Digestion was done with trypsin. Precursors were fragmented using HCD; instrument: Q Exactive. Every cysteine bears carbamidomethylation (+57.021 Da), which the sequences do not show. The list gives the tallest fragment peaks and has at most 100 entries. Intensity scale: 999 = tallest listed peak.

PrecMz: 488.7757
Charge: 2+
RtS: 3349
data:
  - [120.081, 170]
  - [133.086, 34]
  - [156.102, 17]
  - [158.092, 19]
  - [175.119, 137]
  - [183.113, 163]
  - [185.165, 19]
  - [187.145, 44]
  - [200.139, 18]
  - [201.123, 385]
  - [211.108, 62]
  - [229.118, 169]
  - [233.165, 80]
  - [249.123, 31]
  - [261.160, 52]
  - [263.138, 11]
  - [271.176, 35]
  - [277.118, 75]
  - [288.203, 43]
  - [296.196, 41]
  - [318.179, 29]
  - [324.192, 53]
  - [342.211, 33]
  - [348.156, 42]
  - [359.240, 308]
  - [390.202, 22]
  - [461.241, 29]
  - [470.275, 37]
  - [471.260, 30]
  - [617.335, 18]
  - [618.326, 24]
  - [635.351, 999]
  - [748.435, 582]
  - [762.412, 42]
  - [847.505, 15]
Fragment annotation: 175.12 (y1 +R) | 288.20 (y2 +I) | 359.24 (y3 +A) | 635.35 (y5 +FE) | 318.18 (y5++) | 748.44 (y6 +I) | 847.51 (y7 +V) | 229.12 (b2 +EV) | 158.09 (y1-NH3) | 271.18 (y2-NH3) | 342.21 (y3-NH3) | 470.28 (y4-H2O) | 617.34 (y5-H2O) | 618.33 (y5-NH3) | 211.11 (b2-H2O) | 324.19 (b3-H2O) | 471.26 (b4-H2O) | 201.12 (a2) | 233.17 (int(IF-CO)) | 249.12 (int(FE-CO)) | 261.16 (int(IF)) | 277.12 (int(FE)) | 348.16 (int(FEA)) | 390.20 (int(IFE)) | 461.24 (int(IFEA)) | 120.08 (Imm-F)
Likeliest peptide: EVIFEAIR 99%
Theoretical neutral mass: 975.5389 Da
Error: -2.1 ppm
Share of listed intensity explained: 90%
Bond coverage: 6 of 7
Neutral mass: 975.537 Da